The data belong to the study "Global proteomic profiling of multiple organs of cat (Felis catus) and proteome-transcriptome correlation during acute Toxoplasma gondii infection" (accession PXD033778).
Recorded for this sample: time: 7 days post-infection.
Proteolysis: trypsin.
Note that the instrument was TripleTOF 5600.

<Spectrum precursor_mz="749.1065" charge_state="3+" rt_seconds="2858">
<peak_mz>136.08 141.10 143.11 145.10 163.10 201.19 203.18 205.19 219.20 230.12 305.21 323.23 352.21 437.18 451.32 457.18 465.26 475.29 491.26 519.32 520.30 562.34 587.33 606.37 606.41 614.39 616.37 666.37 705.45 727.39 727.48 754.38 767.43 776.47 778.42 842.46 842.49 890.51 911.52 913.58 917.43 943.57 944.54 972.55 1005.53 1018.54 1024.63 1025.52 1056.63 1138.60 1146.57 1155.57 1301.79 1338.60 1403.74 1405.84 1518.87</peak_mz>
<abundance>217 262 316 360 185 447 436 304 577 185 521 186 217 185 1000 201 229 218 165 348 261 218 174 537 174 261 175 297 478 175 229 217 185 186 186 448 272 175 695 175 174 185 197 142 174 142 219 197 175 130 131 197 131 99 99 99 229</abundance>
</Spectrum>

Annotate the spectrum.
451.32 is y1 +K(itraq8) | 614.39 is y2 +Y | 1056.63 is y6 | 606.37 is b3 +(itraq8)-STL | 705.45 is b4 +V | 842.49 is b5 +H | 465.26 is b6++ +S | 1518.87 is b11 | 520.30 is y6-NH3++ | 911.52 is b6-H2O | 1024.63 is b7-H2O | 475.29 is int(LFLT) | 136.08 is imm. Y

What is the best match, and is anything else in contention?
{"(itraq8)-STLVHSLFLTDLYK(itraq8)": "confident, 99%"}

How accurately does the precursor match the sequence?
Referenced to the computed m/z of 749.1066, the error is -0.1 ppm.

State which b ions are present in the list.
b3, b4, b5, b6 and b11.

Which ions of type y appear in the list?
y1, y2 and y6.

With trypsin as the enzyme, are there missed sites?
Zero missed sites.